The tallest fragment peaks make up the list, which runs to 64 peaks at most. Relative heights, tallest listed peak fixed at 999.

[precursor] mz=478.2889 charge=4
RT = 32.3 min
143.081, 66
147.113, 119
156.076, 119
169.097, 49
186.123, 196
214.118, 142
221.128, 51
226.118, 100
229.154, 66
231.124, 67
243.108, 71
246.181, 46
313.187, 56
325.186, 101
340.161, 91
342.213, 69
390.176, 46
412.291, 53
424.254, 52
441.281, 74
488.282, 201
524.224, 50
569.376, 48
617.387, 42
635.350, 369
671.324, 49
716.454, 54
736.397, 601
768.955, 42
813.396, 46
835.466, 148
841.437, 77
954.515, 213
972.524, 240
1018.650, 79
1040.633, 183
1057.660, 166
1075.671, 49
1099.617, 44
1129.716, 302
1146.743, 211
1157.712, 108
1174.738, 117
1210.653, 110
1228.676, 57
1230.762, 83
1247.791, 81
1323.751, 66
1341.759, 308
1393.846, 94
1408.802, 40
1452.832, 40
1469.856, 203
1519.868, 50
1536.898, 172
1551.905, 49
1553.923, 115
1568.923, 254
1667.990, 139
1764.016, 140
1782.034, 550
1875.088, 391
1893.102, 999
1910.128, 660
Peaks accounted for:
- y1 +K, 147.113
- y2 +V, 246.181
- y4 +NQ, 488.282
- y5 +F, 635.350
- y6 +T, 736.397
- y7 +V, 835.466
- y8 +H, 972.524
- y10 +QK, 1228.676
- y11 +I, 1341.759
- y12 +K, 1469.856
- y13 +V, 1568.923
- y14 +V, 1667.990
- y15 +N, 1782.034
- b3 +KNV, 342.213
- b4 +V, 441.281
- b5 +K, 569.376
- b9, 1075.671
- b10 +V, 1174.738
- b13 +TFN, 1536.898
- b13 2+, 768.955
- b15 +QV, 1764.016
- y2-NH3, 229.154
- y8-H2O, 954.515
- y11-H2O, 1323.751
- y12-NH3, 1452.832
- y13-NH3, 1551.905
- b2-NH3, 226.118
- b3-NH3, 325.186
- b4-NH3, 424.254
- b9-H2O, 1057.660
- b10-NH3, 1157.712
- b13-NH3, 1519.868
- a10, 1146.743
- p, 1910.128
- internal-NV-CO, 186.123
- internal-NV, 214.118
- internal-NQ, 243.108
- internal-NVV, 313.187
- internal-FNQ, 390.176
Proposed sequence: KNVVKIQKHVTFNQVK
How sure: 0.99
Chemical formula: C87H148N26O22 | Mass error: +0.2 ppm | Intensity explained: 66% | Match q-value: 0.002 | Source protein: Tryptophan--tRNA ligase, cytoplasmic (WARS1, P23381) | Species: Homo sapiens | Precursor neutral mass: 1909.126 Da | Stretches of unproven order: Q7-K8

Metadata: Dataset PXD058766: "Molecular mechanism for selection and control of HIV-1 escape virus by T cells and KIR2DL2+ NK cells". Species listed for the study: Homo sapiens and Human immunodeficiency virus 1. Sample conditions: strain: CD4.221-C*12:02; material: B lymphoblastoid cells; treatment: HIV-1 NL4-3 infection; genotype: virus wild type; time: 3 days post infection; extract: HLA class I peptides (W6/32 immunoprecipitation); fraction: even fraction pool. The workflow contained no protease digestion step. Mass spectrometer: Q Exactive HF.